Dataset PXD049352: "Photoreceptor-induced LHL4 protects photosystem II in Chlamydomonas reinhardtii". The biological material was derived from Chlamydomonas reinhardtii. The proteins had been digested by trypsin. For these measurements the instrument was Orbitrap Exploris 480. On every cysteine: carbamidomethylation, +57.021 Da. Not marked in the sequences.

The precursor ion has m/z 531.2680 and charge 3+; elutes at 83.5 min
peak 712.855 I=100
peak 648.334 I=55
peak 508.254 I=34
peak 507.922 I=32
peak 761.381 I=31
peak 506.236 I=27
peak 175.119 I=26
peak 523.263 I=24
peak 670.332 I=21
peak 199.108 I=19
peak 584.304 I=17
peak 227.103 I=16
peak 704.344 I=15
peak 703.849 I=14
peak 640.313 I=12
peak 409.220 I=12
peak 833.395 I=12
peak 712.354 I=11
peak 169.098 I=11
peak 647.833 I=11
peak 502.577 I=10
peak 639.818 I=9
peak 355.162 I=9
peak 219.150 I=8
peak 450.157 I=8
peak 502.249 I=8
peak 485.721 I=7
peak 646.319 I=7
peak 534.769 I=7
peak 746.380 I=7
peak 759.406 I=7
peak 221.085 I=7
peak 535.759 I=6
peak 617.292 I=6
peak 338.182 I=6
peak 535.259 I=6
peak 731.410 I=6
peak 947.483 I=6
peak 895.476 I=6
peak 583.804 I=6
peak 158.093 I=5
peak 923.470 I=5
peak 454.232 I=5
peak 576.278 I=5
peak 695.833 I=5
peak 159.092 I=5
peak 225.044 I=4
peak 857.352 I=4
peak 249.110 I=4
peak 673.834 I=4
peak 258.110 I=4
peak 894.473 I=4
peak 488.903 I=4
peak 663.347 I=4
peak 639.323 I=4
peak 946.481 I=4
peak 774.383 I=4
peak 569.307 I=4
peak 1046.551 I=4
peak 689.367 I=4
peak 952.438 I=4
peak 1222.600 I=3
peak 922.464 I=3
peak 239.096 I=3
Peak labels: no ion series assigned
Matches: unassigned
Measured neutral mass: 1590.782 Da